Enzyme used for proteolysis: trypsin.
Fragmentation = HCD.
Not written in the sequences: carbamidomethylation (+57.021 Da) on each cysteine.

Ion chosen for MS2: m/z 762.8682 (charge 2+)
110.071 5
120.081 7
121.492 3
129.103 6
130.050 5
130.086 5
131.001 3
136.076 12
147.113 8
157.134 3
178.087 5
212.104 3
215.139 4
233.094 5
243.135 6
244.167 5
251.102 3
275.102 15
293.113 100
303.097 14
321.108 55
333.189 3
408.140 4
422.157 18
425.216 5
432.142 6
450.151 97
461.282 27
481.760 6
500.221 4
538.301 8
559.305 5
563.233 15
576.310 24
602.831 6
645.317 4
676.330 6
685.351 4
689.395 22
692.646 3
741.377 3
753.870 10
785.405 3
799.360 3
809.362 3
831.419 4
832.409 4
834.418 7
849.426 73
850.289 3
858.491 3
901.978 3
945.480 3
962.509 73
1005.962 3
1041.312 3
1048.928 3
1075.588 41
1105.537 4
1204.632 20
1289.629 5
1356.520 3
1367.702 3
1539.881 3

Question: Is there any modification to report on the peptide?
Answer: Yes. The peptide carries the following: acetylation on the N-terminus.

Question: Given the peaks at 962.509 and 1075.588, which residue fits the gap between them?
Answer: With a residue mass of 113.084, leucine or isoleucine (L/I) matches the gap of 113.079.

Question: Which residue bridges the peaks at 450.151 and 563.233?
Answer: Here the gap is 113.082, a match for leucine or isoleucine (L/I) with its residue mass of 113.084.

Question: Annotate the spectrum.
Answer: 293.113 a2, 450.151 b3, 849.426 y7, 962.509 y8, 321.108 b2, 1075.588 y9, 461.282 y4, 576.310 y5, 689.395 y6, 1204.632 y10, 422.157 a3, 563.233 b4, 303.097 b2-18, 136.076 Imm-Y, 753.870 parent-18^2, 147.113 y1, 538.301 y9^2, 481.760 y8^2, 129.103 y1-18, 432.142 b3-18, 243.135 int EL, 130.050 a1, 425.216 y7^2, 130.086 y1-17, 215.139 int EL-28, 831.419 y7-18, 945.480 y8-17, 1367.702 y11

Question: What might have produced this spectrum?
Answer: [Acetyl]-DYELLCLDGTRK
Match confidence: 99%
Alternative assignments: none close

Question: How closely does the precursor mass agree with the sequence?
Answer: Calculation gives m/z 762.8718, hence an error of -4.7 ppm.

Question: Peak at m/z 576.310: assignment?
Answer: Peak m/z 576.310 -> y5: the last 5 residues (DGTRK), charge 1+.